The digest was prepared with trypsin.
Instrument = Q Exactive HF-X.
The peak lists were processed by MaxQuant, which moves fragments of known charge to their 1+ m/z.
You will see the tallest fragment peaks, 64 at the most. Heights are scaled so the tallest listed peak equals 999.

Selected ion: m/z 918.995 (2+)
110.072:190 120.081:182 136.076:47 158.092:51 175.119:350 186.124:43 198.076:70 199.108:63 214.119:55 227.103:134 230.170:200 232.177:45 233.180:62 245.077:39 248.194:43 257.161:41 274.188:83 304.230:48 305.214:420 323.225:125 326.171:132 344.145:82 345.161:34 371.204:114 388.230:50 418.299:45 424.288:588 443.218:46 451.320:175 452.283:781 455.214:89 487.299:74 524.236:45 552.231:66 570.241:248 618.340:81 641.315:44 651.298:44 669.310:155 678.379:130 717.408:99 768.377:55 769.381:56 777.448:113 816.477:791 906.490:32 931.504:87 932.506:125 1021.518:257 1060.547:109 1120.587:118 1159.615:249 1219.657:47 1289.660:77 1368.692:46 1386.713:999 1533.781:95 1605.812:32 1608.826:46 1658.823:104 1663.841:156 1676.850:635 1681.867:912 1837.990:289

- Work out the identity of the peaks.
  120.081  F immonium
158.092  y1-NH3
175.119  y1
186.124  int VN-CO
199.108  int PE-CO
214.119  int VN
227.103  int PE
245.077  int ED
257.161  y2-NH3
274.188  y2
305.214  tag ion
326.171  int PEV
344.145  int VED
345.161  int MVN
371.204  y3-NH3
388.230  y3
424.288  a1
452.283  b1
455.214  int PEVE
487.299  y4
570.241  int PEVED
618.340  y5
669.310  int PEVEDV
678.379  b3
717.408  y6
777.448  b4
816.477  y7
906.490  b5
931.504  y8
1021.518  b6
1060.547  y9
1120.587  b7
1159.615  y10
1219.657  b8
1368.692  y12-NH3

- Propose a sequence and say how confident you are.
  1. [+304.2071]-FPEVEDVVMVNVR: confident

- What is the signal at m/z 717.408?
  m/z 717.408: y6, the last 6 residues (VMVNVR), charge 1+.

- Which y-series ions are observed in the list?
  y1, y2, y3, y4, y5, y6, y7, y8, y9 and y10.

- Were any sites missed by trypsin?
  No, none.

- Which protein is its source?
  Eukaryotic translation initiation factor 2 subunit 1 (EIF2S1, P05198), residues 13 to 25.